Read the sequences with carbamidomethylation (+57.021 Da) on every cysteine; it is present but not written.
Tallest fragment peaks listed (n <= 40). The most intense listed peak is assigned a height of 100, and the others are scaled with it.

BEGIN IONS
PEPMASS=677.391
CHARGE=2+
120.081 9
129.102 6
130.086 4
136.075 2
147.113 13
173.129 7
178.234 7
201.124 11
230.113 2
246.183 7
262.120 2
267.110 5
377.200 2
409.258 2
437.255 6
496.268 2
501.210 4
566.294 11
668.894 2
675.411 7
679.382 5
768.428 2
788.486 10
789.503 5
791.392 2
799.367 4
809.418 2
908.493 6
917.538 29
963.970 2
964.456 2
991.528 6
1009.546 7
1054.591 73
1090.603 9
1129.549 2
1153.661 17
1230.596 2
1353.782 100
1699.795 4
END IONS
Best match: SLVHEITQTVVK, probability 0.99
Mods: none | Elemental formula: C60H104N16O19 | Share of listed intensity explained: 87% | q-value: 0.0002 | Protein: E3 ubiquitin-protein ligase TRIM33 (LOC113500246, A0A7E5W7Z8) | Position in protein: 334-345 | Protein's organism: Trichoplusia ni | Observed mass: 1352.767 Da | Order not fixed by the main ion series: S1-L2, T7-Q8
Assignments:
ion	m/z
y(1)-H2O	129.102
y(1)-NH3	130.086
y(1)	147.113
a(2)	173.129
b(2)	201.124
internal-TQ	230.113
y(2)	246.183
internal-HE	267.110
a(4)	409.258
b(4)	437.255
b(9)-H2O++	496.268
b(5)	566.294
parent-NH3++	668.894
y(6)	675.411
b(6)	679.382
y(7)	788.486
b(8)	908.493
y(8)	917.538
b(9)-H2O	991.528
b(9)	1009.546
y(9)	1054.591
b(10)-H2O	1090.603
y(10)	1153.661
parent	1353.782

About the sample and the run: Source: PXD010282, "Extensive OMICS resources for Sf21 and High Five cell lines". Species listed for the study: Spodoptera frugiperda and Trichoplusia ni. Conditions of this sample: strain: High Five; material: cells; extract: tryptic peptides, high pH reversed-phase prefractionated; method: MaxQuant Andromeda peak list, HCD FTMS. Proteolysis was carried out with trypsin. These are deconvoluted peaks, so an ion of higher charge, the precursor included, can appear at its 1+ m/z.